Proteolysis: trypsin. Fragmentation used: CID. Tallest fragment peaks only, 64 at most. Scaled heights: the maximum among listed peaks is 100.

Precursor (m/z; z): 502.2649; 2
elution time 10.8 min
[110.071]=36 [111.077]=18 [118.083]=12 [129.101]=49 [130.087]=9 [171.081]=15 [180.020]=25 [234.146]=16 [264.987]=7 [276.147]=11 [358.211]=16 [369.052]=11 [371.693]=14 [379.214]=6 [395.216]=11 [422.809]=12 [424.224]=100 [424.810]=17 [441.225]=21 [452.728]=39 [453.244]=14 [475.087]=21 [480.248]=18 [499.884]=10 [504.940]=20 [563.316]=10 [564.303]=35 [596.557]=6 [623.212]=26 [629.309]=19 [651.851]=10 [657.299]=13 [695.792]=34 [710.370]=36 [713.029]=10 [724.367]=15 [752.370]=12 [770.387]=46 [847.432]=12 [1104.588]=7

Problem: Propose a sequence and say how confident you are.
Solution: VGHFDTLSK - near certain, 99%

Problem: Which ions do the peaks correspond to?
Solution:
y2 234.146
y6 710.370
y7 847.432
y7(2+) 424.224
y8(2+) 452.728
b4 441.225
b6 657.299
b7 770.387
y1-17 130.087
b3-18 276.147
b7-18 752.370
a2 129.101
a6 629.309
imm H 110.071

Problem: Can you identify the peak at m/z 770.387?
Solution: The m/z 770.387 peak is b7, meaning the first 7 residues (VGHFDTL), charge 1+.

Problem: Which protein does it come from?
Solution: Protein S100 (S100A12, F6Z230), residues 22 to 30.

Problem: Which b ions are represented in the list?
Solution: b4, b6 and b7.